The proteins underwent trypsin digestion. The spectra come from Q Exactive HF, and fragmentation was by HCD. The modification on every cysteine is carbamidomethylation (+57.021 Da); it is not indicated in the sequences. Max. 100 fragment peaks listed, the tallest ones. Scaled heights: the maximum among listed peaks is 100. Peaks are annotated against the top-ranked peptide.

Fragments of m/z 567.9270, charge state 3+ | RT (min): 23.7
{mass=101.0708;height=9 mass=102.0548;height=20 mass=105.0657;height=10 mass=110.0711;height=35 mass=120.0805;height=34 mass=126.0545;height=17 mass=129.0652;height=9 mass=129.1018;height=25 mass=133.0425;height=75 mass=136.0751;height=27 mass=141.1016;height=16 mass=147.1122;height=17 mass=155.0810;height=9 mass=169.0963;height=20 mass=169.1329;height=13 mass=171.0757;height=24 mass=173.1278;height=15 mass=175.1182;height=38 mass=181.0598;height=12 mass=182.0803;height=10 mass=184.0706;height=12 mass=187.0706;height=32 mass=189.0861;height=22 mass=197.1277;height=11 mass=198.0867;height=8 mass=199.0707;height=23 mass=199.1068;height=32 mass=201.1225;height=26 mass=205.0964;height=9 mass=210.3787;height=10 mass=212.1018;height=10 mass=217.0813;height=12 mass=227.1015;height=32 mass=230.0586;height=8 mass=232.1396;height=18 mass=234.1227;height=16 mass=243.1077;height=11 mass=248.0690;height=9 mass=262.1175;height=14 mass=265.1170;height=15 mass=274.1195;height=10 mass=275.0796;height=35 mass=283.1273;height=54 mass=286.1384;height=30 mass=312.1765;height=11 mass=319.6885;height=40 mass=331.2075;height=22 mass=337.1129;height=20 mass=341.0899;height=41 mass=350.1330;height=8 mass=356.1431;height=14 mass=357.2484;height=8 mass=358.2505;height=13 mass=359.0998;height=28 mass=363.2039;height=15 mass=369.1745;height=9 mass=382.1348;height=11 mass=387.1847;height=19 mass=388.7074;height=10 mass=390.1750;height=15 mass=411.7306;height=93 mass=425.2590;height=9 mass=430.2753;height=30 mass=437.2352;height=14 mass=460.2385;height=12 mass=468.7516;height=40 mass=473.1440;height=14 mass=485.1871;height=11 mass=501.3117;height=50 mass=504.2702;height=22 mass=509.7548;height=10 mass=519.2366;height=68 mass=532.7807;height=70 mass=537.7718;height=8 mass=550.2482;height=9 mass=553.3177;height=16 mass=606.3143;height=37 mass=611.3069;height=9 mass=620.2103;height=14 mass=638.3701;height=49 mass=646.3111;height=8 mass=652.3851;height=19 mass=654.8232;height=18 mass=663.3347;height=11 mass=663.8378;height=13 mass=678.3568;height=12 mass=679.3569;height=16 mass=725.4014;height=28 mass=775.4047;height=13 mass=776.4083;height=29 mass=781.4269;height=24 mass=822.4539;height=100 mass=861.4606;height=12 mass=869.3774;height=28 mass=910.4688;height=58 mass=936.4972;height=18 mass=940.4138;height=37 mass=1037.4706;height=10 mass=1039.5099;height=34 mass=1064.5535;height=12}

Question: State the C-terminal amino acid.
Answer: R, arginine.

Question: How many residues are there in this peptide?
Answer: The peptide is 16 residues long.

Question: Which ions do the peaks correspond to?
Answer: 101.0708 -> int. GA-28, 102.0548 -> a1, 110.0711 -> imm(H), 120.0805 -> imm(F), 129.0652 -> int. GA, 133.0425 -> imm(C(cam)), 175.1182 -> y1, 189.0861 -> a2, 199.0707 -> b2-18, 205.0964 -> int. FG, 212.1018 -> int. NP, 217.0813 -> b2, 230.0586 -> int. SC-18, 232.1396 -> y2, 234.1227 -> int. NF-28, 243.1077 -> int. GAN, 248.0690 -> int. SC, 262.1175 -> int. NF, 275.0796 -> int. CN, 319.6885 -> y6^2+, 331.2075 -> y3, 359.0998 -> b3-18, 363.2039 -> y7^2+, 390.1750 -> int. NFGA, 411.7306 -> y8^2+, 430.2753 -> y4, 460.2385 -> y9-17^2+, 468.7516 -> y9^2+, 473.1440 -> b4-18, 501.3117 -> y5, 504.2702 -> y10^2+, 532.7807 -> y11^2+, 606.3143 -> y12^2+, 620.2103 -> b5-18, 638.3701 -> y6, 654.8232 -> y13-17^2+, 663.3347 -> y13^2+, 663.8378 -> y13^2+ 13C, 725.4014 -> y7, 822.4539 -> y8, 936.4972 -> y9, 1064.5535 -> y11

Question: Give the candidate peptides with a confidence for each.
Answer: ESCNFGANPSHAVVGR
Posterior probability: 0.99
Other possibilities: n/a